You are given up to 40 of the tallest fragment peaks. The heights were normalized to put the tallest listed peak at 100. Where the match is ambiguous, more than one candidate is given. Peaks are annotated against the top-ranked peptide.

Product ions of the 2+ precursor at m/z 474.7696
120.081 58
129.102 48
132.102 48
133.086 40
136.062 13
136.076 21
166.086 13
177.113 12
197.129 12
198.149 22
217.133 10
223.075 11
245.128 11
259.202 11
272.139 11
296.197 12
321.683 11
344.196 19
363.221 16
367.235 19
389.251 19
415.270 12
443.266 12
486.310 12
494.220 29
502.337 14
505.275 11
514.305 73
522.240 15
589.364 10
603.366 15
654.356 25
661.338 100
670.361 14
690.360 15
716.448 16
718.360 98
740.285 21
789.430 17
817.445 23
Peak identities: 132.102 y1+; 245.128 b2+; 344.196 b3+; 443.266 b4+; 514.305 b5+; 661.338 b6+; 718.360 b7+; 217.133 a2+; 415.270 a4+; 486.310 a5+; 690.360 a7+; 197.129 int(PV); 296.197 int(PVV); 367.235 int(PVVA); 120.081 imm(F)
Best hit: FPVVAM[+15.9949]GVL (confident, 99%)
Calculated monoisotopic mass: 947.5150 Da
Precursor mass error: +10.1 ppm
Intensity explained: 53%
Bond coverage: 7 of 8
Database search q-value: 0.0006
Source protein: Negative elongation factor C/D (NELFCD, Q8IXH7)
Taxon: Homo sapiens
Precursor neutral mass: 947.525 Da
Stretches of unproven order: F1-P2

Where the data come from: Taxonomy: Homo sapiens. Recorded for this sample: strain: C1R.B*35:01; material: B-lymphoblastoid cells; genotype: transfected with HLA-B*35:01; treatment: uninfected; extract: HLA class I peptides immunopurified with W6/32 antibody; fraction: pool 1. These peptides were analyzed without prior protease digestion. Tandem mass spectra were obtained on Q Exactive.